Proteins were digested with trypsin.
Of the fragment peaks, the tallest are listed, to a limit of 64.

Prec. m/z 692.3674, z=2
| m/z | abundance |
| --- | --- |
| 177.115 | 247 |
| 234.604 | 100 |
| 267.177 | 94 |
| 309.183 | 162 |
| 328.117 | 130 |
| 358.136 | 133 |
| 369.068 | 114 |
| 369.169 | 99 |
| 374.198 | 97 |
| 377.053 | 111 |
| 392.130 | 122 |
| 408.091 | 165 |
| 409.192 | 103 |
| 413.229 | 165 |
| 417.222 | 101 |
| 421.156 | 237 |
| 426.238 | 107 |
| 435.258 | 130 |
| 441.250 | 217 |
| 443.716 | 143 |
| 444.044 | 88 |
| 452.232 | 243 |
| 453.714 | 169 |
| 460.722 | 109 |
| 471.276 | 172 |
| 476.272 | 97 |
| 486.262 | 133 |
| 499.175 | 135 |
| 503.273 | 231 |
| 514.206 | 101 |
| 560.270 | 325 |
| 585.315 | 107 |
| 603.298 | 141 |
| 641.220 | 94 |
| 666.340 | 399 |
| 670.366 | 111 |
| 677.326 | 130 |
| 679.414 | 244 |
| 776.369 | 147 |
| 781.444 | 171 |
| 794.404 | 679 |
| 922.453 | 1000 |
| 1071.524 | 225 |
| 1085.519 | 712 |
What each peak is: [(503.273, "y4"), (666.340, "y5"), (794.404, "y6"), (922.453, "y7"), (1085.519, "y8")]
Best candidate: LALYQQYWAAR selected as M+1 - 0.99
Formula: C66H95N17O16 | Calculated monoisotopic mass: 1381.7143 Da | Cleavages seen: 5 of 10